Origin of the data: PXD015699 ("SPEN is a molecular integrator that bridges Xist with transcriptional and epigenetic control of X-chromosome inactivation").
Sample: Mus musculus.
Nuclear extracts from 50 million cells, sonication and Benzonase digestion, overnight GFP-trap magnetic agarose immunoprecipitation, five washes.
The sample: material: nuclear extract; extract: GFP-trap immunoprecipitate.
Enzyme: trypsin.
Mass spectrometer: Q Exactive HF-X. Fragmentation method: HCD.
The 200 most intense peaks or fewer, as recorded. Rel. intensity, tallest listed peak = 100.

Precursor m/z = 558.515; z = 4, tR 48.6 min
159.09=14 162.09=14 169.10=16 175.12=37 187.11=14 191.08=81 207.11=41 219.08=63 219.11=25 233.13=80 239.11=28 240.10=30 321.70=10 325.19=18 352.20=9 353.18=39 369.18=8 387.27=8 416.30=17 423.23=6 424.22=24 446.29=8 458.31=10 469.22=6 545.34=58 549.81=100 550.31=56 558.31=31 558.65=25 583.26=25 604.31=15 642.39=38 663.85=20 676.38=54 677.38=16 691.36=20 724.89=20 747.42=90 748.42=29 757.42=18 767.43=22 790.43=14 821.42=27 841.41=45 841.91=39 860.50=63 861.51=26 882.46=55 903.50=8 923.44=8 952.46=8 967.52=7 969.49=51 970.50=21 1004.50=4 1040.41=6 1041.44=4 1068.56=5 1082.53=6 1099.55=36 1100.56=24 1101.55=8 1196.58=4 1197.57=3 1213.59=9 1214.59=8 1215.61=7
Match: SMAPYPFSHNPDMNPELRK
P(correct): 0.90
Alternatives: n/a
Mods: none | Source protein: Mitotic deacetylase associated SANT domain protein (Mideas, E9Q2I4) | Protein's organism: Mus musculus | Observed mass: 2230.031 Da | Residues whose order the peaks leave open: S1-M2, A3-Y5, P6-H9, P11-N14, L17-K19
Peaks accounted for:
a2 191.08
b2 219.08
y5++ 321.70
y3 416.30
int PFSH 469.22
y4 545.34
int PFSHN 583.26
y5 642.39
y14++ 841.41
y14++ 13C 841.91
y9-NH3 1082.53
y9 1099.55
y9 13C 1100.56
y9 13C2 1101.55
y10-NH3 1196.58
y10-NH3 13C 1197.57
y10 1213.59
y10 13C 1214.59
Probably co-isolated: QQIAMSAIVR (2+, m/z 558.81): y1 175.12, y3 387.27, y4 458.31, y6 676.38, y7 747.42, y8 860.50